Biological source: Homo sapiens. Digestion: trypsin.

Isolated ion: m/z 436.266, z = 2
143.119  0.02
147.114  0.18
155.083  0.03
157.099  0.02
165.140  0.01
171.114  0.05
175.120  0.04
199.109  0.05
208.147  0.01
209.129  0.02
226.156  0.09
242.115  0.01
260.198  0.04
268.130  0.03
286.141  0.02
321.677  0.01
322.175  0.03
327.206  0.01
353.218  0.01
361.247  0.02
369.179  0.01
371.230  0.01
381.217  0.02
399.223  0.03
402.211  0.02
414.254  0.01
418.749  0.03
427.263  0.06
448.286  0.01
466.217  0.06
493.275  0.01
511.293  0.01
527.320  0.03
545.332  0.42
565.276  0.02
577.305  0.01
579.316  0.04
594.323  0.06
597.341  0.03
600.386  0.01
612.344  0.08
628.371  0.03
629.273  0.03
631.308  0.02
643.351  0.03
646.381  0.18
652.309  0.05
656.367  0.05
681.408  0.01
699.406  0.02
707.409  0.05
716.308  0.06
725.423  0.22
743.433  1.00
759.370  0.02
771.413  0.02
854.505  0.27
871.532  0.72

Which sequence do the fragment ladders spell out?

With a charge of 2+, the precursor at m/z 436.266 amounts to 870.517 Da as a neutral molecule.

y ladder (C-terminus first), start = water + proton (19.018):
y1 147.114: +128.096 = K
y2 260.198: +113.084 = L/I
y3 361.247: +101.049 = T
y5 545.332: +184.085 = possibly P + S
y6 646.381: +101.049 = T
y7 743.433: +97.052 = P
MH+ exceeds the last y ion by 128.09, corresponding to K

b ladder as read from the N-terminus, with a proton (1.007) as the base:
b2 226.156: +225.149 = possibly K + P
b3 327.206: +101.050 = T
b5 511.293: +184.087 = possibly P + S
b6 612.344: +101.051 = T
b7 725.423: +113.079 = L/I
Whole peptide (MH+, less water) minus the last b ion: 128.09 = K

Reading, N- to C-terminus: KPT[184.087 Da]TLK (unresolved stretches are given as masses). Leu and Ile weigh the same, so both are written L.

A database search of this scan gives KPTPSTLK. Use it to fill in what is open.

- PS: calculated 184.085, observed 184.087
The whole peptide comes to 870.517 Da, against 870.517 measured.

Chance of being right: 99%
Marked peaks:
743.433,y7
871.532,parent
545.332,y5
725.423,b7
147.114,y1
646.381,y6
226.156,b2
612.344,b6
427.263,parent-18^2
594.323,b6-18
171.114,internal-PT-28
707.409,b7-18
199.109,internal-PT
260.198,y2
399.223,internal-PSTL
268.130,internal-TPS-18
527.320,y5-18
628.371,y6-18
209.129,b2-17
286.141,internal-TPS
361.247,y3
511.293,b5
327.206,b3
208.147,b2-18
493.275,b5-18